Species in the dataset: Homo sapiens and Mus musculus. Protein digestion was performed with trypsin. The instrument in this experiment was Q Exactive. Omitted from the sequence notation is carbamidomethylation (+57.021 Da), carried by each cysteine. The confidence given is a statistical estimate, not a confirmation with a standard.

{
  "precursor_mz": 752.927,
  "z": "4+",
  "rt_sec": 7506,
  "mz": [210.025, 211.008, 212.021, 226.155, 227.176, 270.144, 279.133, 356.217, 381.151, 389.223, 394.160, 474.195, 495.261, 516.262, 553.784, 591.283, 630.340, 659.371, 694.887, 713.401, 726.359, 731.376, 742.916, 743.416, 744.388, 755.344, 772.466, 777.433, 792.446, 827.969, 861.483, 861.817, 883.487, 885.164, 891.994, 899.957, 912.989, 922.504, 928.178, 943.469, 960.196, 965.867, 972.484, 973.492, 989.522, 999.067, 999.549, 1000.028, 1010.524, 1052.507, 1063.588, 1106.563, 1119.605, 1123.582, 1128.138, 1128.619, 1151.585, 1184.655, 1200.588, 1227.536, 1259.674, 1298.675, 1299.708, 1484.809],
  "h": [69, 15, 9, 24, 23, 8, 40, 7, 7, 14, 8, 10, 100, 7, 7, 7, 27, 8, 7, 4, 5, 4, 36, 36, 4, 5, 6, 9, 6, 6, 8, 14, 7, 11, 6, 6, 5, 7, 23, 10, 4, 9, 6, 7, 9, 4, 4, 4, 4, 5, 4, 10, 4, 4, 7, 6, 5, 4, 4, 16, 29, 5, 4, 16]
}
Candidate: ILEASQLKETLQAVPKPGAFDLEQVKR
Estimated probability: 99%
Calculated monoisotopic mass: 3007.6706 Da; Bonds covered: 12 of 26; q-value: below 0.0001; Precursor neutral mass: 3007.679 Da; Stretches of unproven order: S5-K8, T10-L11, P15-K16, P17-D21, L22-R27
Peak annotations: 743.416 = y(13)++ isotope, 742.916 = y(13)++, 1259.674 = y(11), 630.340 = y(11)++, 227.176 = b(2), 928.178 = y(25)+++, 1484.809 = y(13), 861.817 = y(23)+++ isotope, 885.164 = y(24)+++, 965.867 = y(26)+++, 861.483 = y(23)+++, 356.217 = b(3), 883.487 = y(16)-NH3++, 827.969 = y(15)++, 792.446 = y(14)++, 891.994 = y(16)++, 772.466 = y(6), 1063.588 = y(19)++, 713.401 = b(13)++, 999.067 = y(18)++